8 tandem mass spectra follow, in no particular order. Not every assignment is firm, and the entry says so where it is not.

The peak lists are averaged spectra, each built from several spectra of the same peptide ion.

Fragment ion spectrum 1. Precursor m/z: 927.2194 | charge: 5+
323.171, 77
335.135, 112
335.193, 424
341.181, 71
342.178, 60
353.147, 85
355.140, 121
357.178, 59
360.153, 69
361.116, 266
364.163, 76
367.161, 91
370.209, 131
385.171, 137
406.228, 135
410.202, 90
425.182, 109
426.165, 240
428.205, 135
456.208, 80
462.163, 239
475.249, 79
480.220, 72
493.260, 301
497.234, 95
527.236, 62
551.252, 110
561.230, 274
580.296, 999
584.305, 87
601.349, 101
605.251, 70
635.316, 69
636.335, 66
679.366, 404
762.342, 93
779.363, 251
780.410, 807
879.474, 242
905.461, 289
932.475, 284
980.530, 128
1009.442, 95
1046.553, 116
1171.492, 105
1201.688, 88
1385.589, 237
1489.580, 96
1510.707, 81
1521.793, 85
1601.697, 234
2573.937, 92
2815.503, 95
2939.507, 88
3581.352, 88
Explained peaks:
y3+ +STK 335.193
y4+ +A 406.228
y5+ +S 493.260
y6+ +S 580.296
y7+ +V 679.366
y8+ +T 780.410
y9+ +V 879.474
y10+ +T 980.530
y15+ 1510.707
b5+ 561.230
y5-H2O+ 475.249
b4-H2O+ 428.205
internal-DMI 360.153
internal-NMD 361.116
internal-PADT 385.171
internal-NFY 425.182
internal-YFD 426.165
internal-PADTA 456.208
internal-TNMD 462.163
Possible sequences:
1. VTNMDPADTATYYC[Carbamidomethyl]ARDMIFNFYFDVWGQ[Deamidated]GTTVTVSSASTK, 65%
2. VTNMDPADTATYYC[Carbamidomethyl]ARDMIFN[Deamidated]FYFDVWGQGTTVTVSSASTK, 20%
3. another sequence or form, 15%
Localization is not certain.

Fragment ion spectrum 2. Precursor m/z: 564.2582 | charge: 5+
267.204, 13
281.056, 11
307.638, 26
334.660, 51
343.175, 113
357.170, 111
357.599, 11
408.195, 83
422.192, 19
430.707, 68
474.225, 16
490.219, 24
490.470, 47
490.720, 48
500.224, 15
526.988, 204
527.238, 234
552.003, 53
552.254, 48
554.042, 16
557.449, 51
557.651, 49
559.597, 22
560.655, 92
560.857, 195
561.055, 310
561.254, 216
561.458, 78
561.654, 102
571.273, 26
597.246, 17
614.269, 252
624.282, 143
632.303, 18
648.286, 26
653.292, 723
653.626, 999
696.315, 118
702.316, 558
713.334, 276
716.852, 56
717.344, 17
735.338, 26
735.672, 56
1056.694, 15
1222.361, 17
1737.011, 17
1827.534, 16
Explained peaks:
y15+++ 624.282
y16+++ +S 653.292
y17+++ +F 702.316
y18+++ +V 735.338
b4+ 500.224
b5+ +N 614.269
b6+ +V 713.334
b5-NH3+ 597.246
b6-NH3+ 696.315
p-H2O^5 560.655
p-NH3^5 560.857
p-NH3^5 isotope 561.055
p-NH3^5 2nd isotope 561.254
p-NH3^5 3rd isotope 561.458
y16+++ isotope 653.626
y18+++ isotope 735.672
Possible sequences:
1. WQQGNVFSC[Carbamidomethyl]SVM[Oxidation]HEALHNHYTQK, 40%
2. WQQGNVFSC[Carbamidomethyl]SVMHEALH[Oxidation]NHYTQK, 5%
3. WQQGNVFSC[Carbamidomethyl]SVMH[Oxidation]EALHNHYTQK, 5%
4. WQQGNVFSC[Carbamidomethyl]SVMHEALHNH[Oxidation]YTQK, 5%
5. another sequence or form, 45%
Localization is not certain.

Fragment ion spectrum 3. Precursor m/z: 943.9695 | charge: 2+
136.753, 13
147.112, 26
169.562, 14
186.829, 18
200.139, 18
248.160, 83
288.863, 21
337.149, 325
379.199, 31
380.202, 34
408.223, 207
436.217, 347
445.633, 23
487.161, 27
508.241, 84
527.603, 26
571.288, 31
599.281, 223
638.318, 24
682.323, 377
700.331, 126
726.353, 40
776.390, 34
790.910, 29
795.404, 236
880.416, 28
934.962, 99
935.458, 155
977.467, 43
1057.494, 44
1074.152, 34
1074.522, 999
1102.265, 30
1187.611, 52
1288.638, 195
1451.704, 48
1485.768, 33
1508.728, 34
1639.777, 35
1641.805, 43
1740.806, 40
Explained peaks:
y1+ +K 147.112
y2+ +T 248.160
y3+ +M 379.199
y4+ +E 508.241
y7+ +SRE 880.416
y8+ +P 977.467
y9+ +P 1074.522
y10+ +L 1187.611
y11+ +T 1288.638
y12+ +Y 1451.704
y12++ 726.353
b3+ +E[Glu->pyro-Glu]PQ 337.149
b4+ +V 436.217
b5+ +Y 599.281
b6+ +T 700.331
b13+ 1508.728
b14+ +M 1639.777
b15+ +T 1740.806
y9-NH3+ 1057.494
b6-H2O+ 682.323
b7-H2O+ 795.404
a4+ 408.223
a5+ 571.288
p-H2O++ 934.962
p-NH3++ 935.458
Possible sequences:
1. E[Glu->pyro-Glu]PQVYTLPPSREEMTK, 99%
Formula: C83H131N21O27S

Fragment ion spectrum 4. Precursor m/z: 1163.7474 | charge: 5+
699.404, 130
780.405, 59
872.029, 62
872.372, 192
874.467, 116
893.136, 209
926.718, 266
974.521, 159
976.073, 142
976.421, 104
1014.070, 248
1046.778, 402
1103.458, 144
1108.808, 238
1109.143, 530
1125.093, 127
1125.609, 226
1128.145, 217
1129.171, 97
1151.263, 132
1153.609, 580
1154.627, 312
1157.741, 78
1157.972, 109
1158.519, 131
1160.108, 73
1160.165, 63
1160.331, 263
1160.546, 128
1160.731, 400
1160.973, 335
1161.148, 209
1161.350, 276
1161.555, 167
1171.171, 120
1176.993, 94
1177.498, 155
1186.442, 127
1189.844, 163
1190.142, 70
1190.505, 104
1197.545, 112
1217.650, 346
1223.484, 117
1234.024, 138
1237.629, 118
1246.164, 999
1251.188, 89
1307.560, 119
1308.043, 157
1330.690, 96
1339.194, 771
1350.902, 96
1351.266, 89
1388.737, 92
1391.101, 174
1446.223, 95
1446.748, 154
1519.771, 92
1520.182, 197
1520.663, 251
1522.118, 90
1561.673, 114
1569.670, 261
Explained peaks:
y7+ 699.404
y18++ 874.467
y20++ +TV 974.521
y23++ +TTV 1125.093
y24++ +G 1153.609
y25++ +Q 1217.650
y26++ +G 1246.164
y27++ +W 1339.194
y27+++ 893.136
y28++ +V 1388.737
y29++ +D 1446.223
y30++ +F 1519.771
b19++ 1103.458
b20++ +F 1176.993
b21++ +N 1234.024
b22++ +F 1307.560
b26++ 1569.670
y26-NH3++ 1237.629
y27-NH3++ 1330.690
p-H2O^5 1160.165
p-NH3^5 1160.331
y23++ isotope 1125.609
p-NH3^5 isotope 1160.546
p-NH3^5 2nd isotope 1160.731
b20++ isotope 1177.498
b22++ isotope 1308.043
y29++ isotope 1446.748
Possible sequences:
1. VTNMDPADTATYYC[Carbamidomethyl]ARDM[Oxidation]IFNFYFDVWGQGTTVTVSSASTKGPSVFPLAPSSK, 45%
2. VTNM[Oxidation]DPADTATYYC[Carbamidomethyl]ARDMIFNFYFDVWGQGTTVTVSSASTKGPSVFPLAPSSK, 35%
3. another sequence or form, 20%
Localization is not certain.

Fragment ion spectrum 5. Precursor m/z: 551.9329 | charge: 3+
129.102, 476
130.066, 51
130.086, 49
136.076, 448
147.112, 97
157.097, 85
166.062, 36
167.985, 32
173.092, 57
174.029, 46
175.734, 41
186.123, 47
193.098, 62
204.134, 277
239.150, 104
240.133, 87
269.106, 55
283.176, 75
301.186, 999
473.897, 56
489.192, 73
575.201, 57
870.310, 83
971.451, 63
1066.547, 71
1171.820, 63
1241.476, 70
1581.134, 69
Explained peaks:
y1+ +K 147.112
y2+ +G 204.134
y3+ +P 301.186
b2+ +VG 157.097
y1-NH3+ 130.086
y2-H2O+ 186.123
y3-H2O+ 283.176
a2+ 129.102
internal-MH 269.106
internal-GYMH 489.192
immonium Y 136.076
Possible sequences:
1. VGYMHW[Oxidation]YQQK[Oxidation]PGK, 45%
2. VGYM[Oxidation]HWYQQK[Oxidation]PGK, 35%
3. VGYMH[Oxidation]WYQQK[Oxidation]PGK, 10%
Localization is not certain.

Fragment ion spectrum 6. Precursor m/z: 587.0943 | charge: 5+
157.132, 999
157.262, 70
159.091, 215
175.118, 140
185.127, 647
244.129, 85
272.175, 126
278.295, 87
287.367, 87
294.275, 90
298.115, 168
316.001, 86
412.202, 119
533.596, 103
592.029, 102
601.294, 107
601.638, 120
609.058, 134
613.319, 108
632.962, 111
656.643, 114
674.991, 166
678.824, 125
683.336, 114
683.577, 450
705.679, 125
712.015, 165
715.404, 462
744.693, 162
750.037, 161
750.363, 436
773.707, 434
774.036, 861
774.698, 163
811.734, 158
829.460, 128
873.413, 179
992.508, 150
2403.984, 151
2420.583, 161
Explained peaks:
y1+ +R 175.118
y6+ 715.404
y7+ +N 829.460
y8+ +Y 992.508
y17+++ 750.037
y18+++ +A 773.707
y20+++ +WL 873.413
b2+ +AL 185.127
b5+ +EWL 613.319
b14+++ 601.638
y12-NH3++ 750.363
a2+ 157.132
internal-KD 244.129
immonium W 159.091
y18+++ isotope 774.036
Possible sequences:
1. ALEWLADIWW[Oxidation]DDK[Oxidation]KHYNPSLKDR, 30%
2. ALEWLADIW[Oxidation]WDDK[Oxidation]KHYNPSLKDR, 30%
3. ALEWLADIWWDDK[Oxidation]KH[Oxidation]YNPSLKDR, 15%
4. ALEW[Oxidation]LADIWWDDK[Oxidation]KHYNPSLKDR, 15%
Localization is not certain.

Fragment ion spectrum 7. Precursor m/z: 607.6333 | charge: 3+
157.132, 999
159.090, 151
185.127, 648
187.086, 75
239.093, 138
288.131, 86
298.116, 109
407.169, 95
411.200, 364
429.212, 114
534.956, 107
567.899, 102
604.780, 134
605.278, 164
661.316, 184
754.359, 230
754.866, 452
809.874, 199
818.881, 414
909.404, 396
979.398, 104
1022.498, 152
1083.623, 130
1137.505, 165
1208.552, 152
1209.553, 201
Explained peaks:
y6+ 909.404
y7+ +I 1022.498
y8+ +D 1137.505
y9+ +A 1208.552
y9++ 604.780
y10++ +L 661.316
y11++ +W 754.359
y12++ +E 818.881
b2+ +AL 185.127
y12-H2O++ 809.874
a2+ 157.132
internal-LEW-H2O 411.200
internal-LEW 429.212
immonium W 159.090
y9++ isotope 605.278
y9+ isotope 1209.553
Possible sequences:
1. ALEWLADIW[Oxidation]WDDK[Oxidation]K, 50%
2. ALEWLADIWW[Oxidation]DDK[Oxidation]K, 50%
Localization is not certain.

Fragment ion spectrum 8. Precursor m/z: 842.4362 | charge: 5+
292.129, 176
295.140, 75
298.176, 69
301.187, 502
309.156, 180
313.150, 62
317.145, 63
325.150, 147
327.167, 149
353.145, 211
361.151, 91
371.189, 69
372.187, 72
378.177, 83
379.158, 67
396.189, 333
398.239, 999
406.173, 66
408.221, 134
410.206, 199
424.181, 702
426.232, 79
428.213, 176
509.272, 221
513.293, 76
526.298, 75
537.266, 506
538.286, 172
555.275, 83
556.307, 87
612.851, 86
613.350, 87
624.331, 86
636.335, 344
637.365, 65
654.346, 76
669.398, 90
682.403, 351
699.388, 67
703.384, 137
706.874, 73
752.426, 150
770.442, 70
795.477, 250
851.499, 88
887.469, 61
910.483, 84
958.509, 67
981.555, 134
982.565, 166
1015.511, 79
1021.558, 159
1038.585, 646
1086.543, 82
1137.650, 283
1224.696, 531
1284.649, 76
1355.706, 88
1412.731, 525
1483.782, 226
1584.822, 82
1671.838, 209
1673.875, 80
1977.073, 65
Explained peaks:
y3+ +PGK 301.187
y4+ +P 398.239
y5+ +Q 526.298
y6+ +R 682.403
y7+ +I 795.477
y8+ +W 981.555
y9+ +G 1038.585
y10+ +V 1137.650
y11+ +S 1224.696
y11++ 612.851
y12+ +M 1355.706
y13+ +G 1412.731
y13++ 706.874
y14+ +A 1483.782
y15+ +T 1584.822
y16+ +S 1671.838
b6+ 555.275
b7+ +V 654.346
y5-NH3+ 509.272
y9-NH3+ 1021.558
b4-H2O+ 353.145
b5-H2O+ 424.181
b6-H2O+ 537.266
b7-H2O+ 636.335
b14-H2O++ 703.384
b21-H2O++ 1086.543
internal-FSG 292.129
internal-PTQ-H2O 309.156
internal-SGPA 313.150
internal-STAG 317.145
internal-PTQ 327.167
internal-TAGM 361.151
internal-SGFS 379.158
internal-PTQT 428.213
internal-GWIR 513.293
y11++ isotope 613.350
y8+ isotope 982.565
Possible sequences:
1. ESGPALVKPTQTLTLTC[Carbamidomethyl]TFSGFSLSTAGMSVGWIRQPPGK, 90%
Formula: C187H299N49O57S2

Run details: Fragmented using HCD.